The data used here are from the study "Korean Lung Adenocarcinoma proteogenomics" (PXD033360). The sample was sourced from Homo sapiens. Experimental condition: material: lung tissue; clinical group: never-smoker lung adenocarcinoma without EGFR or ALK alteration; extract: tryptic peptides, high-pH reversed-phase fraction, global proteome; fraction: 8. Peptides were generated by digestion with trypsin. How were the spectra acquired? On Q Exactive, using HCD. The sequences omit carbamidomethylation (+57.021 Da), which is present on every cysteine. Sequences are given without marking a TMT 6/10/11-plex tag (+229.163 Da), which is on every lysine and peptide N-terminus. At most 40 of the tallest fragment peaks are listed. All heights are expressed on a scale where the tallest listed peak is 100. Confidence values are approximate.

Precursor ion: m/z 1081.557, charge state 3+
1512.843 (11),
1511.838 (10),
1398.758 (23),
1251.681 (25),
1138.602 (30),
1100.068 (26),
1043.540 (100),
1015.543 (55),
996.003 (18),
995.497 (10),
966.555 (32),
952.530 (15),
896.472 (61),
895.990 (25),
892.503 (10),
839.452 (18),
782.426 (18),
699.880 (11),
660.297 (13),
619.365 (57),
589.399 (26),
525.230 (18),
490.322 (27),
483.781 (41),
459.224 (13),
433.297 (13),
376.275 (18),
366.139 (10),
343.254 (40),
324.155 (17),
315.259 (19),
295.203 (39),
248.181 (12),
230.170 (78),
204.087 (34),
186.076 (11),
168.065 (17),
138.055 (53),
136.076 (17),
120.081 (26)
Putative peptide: LFEYGGFPPESNYLFLGDYVDRGK with an M+1 precursor
Confidence: 90%
Share of listed intensity explained: 78% | Bond coverage: 15 of 23 | Residues the ladder does not order: P8-Y13, G17-D18, Y19-D21
Explained peaks:
376.275 → y1
433.297 → y2
589.399 → y3
295.203 → y3²⁺
966.555 → y6
483.781 → y6²⁺
1138.602 → y8
1251.681 → y9
1398.758 → y10
699.880 → y10²⁺
1511.838 → y11
1100.068 → y17²⁺
343.254 → b1
490.322 → b2
619.365 → b3
782.426 → b4
839.452 → b5
896.472 → b6
1043.540 → b7
315.259 → a1
1015.543 → a7
324.155 → internal PPE
525.230 → internal PPESN
120.081 → immonium F
136.076 → immonium Y
230.170 → tag ion
1512.843 → y11 iso1